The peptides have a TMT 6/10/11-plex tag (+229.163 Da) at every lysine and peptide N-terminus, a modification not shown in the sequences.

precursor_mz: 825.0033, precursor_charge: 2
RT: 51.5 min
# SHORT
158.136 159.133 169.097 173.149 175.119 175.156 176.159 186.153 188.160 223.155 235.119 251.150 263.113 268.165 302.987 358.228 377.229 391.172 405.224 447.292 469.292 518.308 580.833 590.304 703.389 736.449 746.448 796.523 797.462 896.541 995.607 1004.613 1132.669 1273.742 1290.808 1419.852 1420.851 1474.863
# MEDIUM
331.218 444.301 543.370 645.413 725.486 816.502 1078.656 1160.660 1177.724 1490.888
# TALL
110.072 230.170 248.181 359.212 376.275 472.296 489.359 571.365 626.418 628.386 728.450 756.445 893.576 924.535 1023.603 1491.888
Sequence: ELVGQPAVHLK
P(correct): 0.99
Modified residues: only the fixed ones
Formula: C70[13C]8H131N17[15N]2O19
Mass error: -9.5 ppm
Intensity explained: 84%
Cleavages seen: 10 of 10
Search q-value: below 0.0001
Protein's organism: Equus caballus
Residues the ladder does not order: none
Fragment annotation: 110.072 imm H | 169.097 int PA | 223.155 int HL-CO | 230.170 whole tag | 251.150 int HL | 268.165 int PAV | 331.218 a1 | 359.212 b1 | 376.275 y1 | 405.224 int PAVH | 444.301 a2 | 447.292 y6++ | 472.296 b2 | 489.359 y2 | 518.308 int PAVHL | 543.370 a3 | 571.365 b3 | 580.833 b9++ | 626.418 y3 | 628.386 b4 | 725.486 y4 | 728.450 a5 | 756.445 b5 | 796.523 y5 | 816.502 precursor-NH3++ | 893.576 y6 | 896.541 a7 | 924.535 b7 | 995.607 a8 | 1004.613 y7-NH3 | 1023.603 b8 | 1078.656 y8 | 1132.669 a9 | 1160.660 b9 | 1177.724 y9 | 1273.742 b10 | 1290.808 y10

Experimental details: The origin of the sample is Equus caballus. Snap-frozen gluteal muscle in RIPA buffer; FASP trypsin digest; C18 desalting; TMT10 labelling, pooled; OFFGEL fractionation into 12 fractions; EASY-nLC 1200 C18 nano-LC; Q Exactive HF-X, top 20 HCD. Recorded for this sample: strain: Warmblood; material: gluteus medius muscle; mixed groups: myofibrillar myopathy and control horses in one TMT10 set; extract: RIPA buffer protein extract, tryptic peptides. The sample was digested using trypsin.